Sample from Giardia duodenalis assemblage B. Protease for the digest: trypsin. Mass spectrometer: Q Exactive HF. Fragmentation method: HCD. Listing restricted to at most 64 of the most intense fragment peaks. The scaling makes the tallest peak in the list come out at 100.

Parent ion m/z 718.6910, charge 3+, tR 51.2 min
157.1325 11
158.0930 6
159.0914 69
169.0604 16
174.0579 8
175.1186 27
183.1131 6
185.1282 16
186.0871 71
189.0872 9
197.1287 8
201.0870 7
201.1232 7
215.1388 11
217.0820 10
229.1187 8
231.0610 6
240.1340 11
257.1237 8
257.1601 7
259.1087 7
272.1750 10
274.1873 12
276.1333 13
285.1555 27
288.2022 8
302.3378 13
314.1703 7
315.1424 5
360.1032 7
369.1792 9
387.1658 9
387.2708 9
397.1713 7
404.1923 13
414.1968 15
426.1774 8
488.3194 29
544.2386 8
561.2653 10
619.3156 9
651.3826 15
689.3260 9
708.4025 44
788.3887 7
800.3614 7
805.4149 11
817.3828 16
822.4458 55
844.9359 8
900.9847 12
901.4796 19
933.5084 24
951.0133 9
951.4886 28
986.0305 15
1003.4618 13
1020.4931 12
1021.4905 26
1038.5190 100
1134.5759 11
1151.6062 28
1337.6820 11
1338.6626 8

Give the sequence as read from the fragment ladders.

The precursor at m/z 718.6910, charge 3+, has a neutral mass of 2153.051 Da.

y ions read from the C-terminal end; the starting point is water plus a proton (19.018):
y1 175.1186: +156.1008 = R
y2 274.1873: +99.0687 = V
y3 387.2708: +113.0835 = L/I
y4 488.3194: +101.0486 = T
y5 651.3826: +163.0632 = Y
y6 708.4025: +57.0199 = G
y7 822.4458: +114.0433 = N
y8 951.4886: +129.0428 = E
y9 1038.5190: +87.0304 = S
y10 1151.6062: +113.0872 = L/I
y11 1337.6820: +186.0758 = W
Intact peptide (MH+) less the final y ion: 816.38 = a gap, not read here

Stepping through the b ions from the N-terminus, beginning from a proton (1.007):
b2 186.0871: +185.0798 = a gap that fits A + N, or G + Q (order open)
b3 285.1555: +99.0684 = V
b4 414.1968: +129.0413 = E
b5 561.2653: +147.0685 = F
b6 689.3260: +128.0607 = Q
b7 817.3828: +128.0568 = Q
b8 1003.4618: +186.0790 = W

These singly charged ions give only part of the sequence: {185.0798}VEFQQWLSENGYTLVR. Any L could be I.

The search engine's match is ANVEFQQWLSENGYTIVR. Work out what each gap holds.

Gap 185.0798 -> AN (185.080)
The peptide's calculated mass is 2153.054 Da.

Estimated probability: 0.99
Peak assignments: y1 +R (175.1186), y2 +V (274.1873), y3 +I (387.2708), y4 +T (488.3194), y5 +Y (651.3826), y6 +G (708.4025), y7 +N (822.4458), y8 +E (951.4886), y9 +S (1038.5190), y10 +L (1151.6062), y11 +W (1337.6820), b2 +AN (186.0871), b3 +V (285.1555), b4 +E (414.1968), b5 +F (561.2653), b6 +Q (689.3260), b7 +Q (817.3828), b8 +W (1003.4618), y7-NH3 (805.4149), y9-NH3 (1021.4905), y10-NH3 (1134.5759), b2-NH3 (169.0604), b4-NH3 (397.1713), b5-NH3 (544.2386), b7-NH3 (800.3614), a2 (158.0930), a3 (257.1601), int(LS-H2O) (183.1131), int(SE-CO) (189.0872), int(TI-H2O) (197.1287), int(LS) (201.1232), int(TI) (215.1388), int(SE) (217.0820), int(VE) (229.1187), int(QQ) (257.1237), int(FQ) (276.1333), int(QW) (315.1424), int(FQQ) (404.1923), imm(W) (159.0914)